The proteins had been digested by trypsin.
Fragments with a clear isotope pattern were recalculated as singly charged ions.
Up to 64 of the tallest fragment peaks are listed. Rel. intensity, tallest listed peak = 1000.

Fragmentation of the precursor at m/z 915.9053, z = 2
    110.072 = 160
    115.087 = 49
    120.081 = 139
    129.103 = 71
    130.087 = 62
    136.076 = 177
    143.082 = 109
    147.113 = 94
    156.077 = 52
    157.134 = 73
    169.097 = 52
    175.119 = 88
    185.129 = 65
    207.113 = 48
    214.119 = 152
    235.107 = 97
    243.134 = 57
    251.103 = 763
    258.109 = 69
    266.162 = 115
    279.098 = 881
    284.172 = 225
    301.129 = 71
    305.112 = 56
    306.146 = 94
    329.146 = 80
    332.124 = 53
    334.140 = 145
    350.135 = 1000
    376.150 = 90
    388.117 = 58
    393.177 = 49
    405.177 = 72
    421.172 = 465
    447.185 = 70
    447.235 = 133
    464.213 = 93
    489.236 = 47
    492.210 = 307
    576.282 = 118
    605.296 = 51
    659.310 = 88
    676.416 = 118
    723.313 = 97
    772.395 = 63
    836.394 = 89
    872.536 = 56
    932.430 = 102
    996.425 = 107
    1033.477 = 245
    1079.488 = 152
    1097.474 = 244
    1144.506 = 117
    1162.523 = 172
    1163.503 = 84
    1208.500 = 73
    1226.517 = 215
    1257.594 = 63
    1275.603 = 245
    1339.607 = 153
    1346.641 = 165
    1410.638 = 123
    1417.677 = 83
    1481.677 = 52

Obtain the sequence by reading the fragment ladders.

For the precursor at m/z 915.9053 in charge state 2+, the neutral mass is 1829.796 Da.

y series, C-terminal end first, starting from the mass of water plus a proton (19.018):
y1 147.113: +128.095 = K
y2 284.172: +137.059 = H
y3 447.235: +163.063 = Y
y4 576.282: +129.047 = E
y5 723.313: +147.031 = M(+15.99)
y6 836.394: +113.081 = L/I
y7 996.425: +160.031 = C(+57.02)
y8 1097.474: +101.049 = T
y9 1226.517: +129.043 = E
y10 1339.607: +113.090 = L/I
y11 1410.638: +71.031 = A
y12 1481.677: +71.039 = A
Remaining mass between the last y ion and MH+: 349.13 = a gap that could be W + Y

b series read N-terminus first; origin at a proton (1.007):
b2 279.098: +278.091 = a gap that could be D + Y, or F + M, or M + M(+15.99)
b3 350.135: +71.037 = A
b4 421.172: +71.037 = A
b5 492.210: +71.038 = A
b6 605.296: +113.086 = L/I

Reading, N- to C-terminus: [278.091]AAALETC(+57.02)LM(+15.99)EYHK (unresolved stretches are given as masses). Leu and Ile weigh the same, so both are written L.

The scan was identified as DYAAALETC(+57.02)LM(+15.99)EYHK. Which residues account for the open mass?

DY weighs 278.090, for the gap of 278.091.
Its calculated mass is 1829.796 Da, and the precursor gives 1829.796.

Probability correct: 99%
Ion assignments: [(147.11, "y1"), (284.17, "y2"), (447.24, "y3"), (576.28, "y4"), (723.31, "y5"), (836.39, "y6"), (996.43, "y7"), (1097.47, "y8"), (1226.52, "y9"), (1339.61, "y10"), (1410.64, "y11"), (1481.68, "y12"), (279.10, "b2"), (350.14, "b3"), (421.17, "b4"), (492.21, "b5"), (605.30, "b6"), (129.10, "y1-H2O"), (130.09, "y1-NH3"), (266.16, "y2-H2O"), (659.31, "y5-CH4SO"), (772.40, "y6-CH4SO"), (932.43, "y7-CH4SO"), (1033.48, "y8-CH4SO"), (1162.52, "y9-CH4SO"), (1208.50, "y9-H2O"), (1275.60, "y10-CH4SO"), (1346.64, "y11-CH4SO"), (1417.68, "y12-CH4SO"), (332.12, "b3-H2O"), (251.10, "a2"), (393.18, "a4"), (464.21, "a5"), (115.09, "int(AA-CO)"), (143.08, "int(AA)"), (157.13, "int(AL-CO)"), (185.13, "int(AL)"), (207.11, "int(YA-CO)"), (214.12, "int(AAA)"), (235.11, "int(YA)"), (243.13, "int(LE)"), (301.13, "int(YH)"), (306.15, "int(YAA)"), (110.07, "H immonium"), (136.08, "Y immonium")]